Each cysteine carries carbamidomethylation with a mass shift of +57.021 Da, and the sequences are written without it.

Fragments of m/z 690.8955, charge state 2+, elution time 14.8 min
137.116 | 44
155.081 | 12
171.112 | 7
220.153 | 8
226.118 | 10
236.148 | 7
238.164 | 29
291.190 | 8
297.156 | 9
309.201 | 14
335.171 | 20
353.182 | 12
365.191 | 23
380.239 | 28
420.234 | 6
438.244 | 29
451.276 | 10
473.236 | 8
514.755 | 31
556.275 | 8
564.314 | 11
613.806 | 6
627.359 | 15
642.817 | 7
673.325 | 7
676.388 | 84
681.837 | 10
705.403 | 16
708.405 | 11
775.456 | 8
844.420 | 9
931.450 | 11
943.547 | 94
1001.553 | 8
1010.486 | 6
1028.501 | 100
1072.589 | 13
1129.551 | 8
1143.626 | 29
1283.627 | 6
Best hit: TK[Label:13C(6)15N(2)]AEPAVPQAPQK[Label:13C(6)15N(2)] (very high, 99%)
Elemental formula: C48[13C]12H101N13[15N]4O19
Calculated mass: 1379.7744 Da
Share of listed intensity explained: 59%
Backbone bonds with an ion: 7 of 12
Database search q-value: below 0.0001
Protein: Myosin light chain 6B (MYL6B, P14649)
Precursor neutral mass: 1379.776 Da
Residues the ladder does not order: T1-K2, P5-A6, P8-Q9, P11-K13
Fragment matches: y1-H2O (137.116); internal-AV (171.112); b2-H2O (220.153); internal-PQ (226.118); b2 (238.164); b3-H2O (291.190); internal-PQA (297.156); b3 (309.201); y3 (380.239); b4-H2O (420.234); b4 (438.244); y4 (451.276); internal-PAVPQA (564.314); y6 (676.388); b7 (705.403); y7 (775.456); y9 (943.547); b10 (1001.553); y10 (1072.589); y11 (1143.626)

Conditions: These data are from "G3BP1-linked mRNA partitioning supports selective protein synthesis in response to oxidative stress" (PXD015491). The sample was obtained from Homo sapiens. The study asks how the stress granule nucleator G3BP1 partitions mRNAs and proteins under arsenite-induced oxidative stress in prostate cancer PC-3 cells. For proteomics, APEX proximity labelling compared heavy SILAC cells expressing APEX-G3BP1 with light SILAC cells expressing empty APEX vector, with or without arsenite. Biotinylated proteins were pulled down with streptavidin and the light and heavy samples were mixed per run. Conditions of this sample: strain: PC-3; material: cells; extract: streptavidin pull-down of APEX-biotinylated proteins; silac mix: light empty-vector APEX control and heavy APEX-G3BP1. enzyme=trypsin. For these measurements the instrument was Orbitrap Fusion Lumos and fragmentation was done by HCD.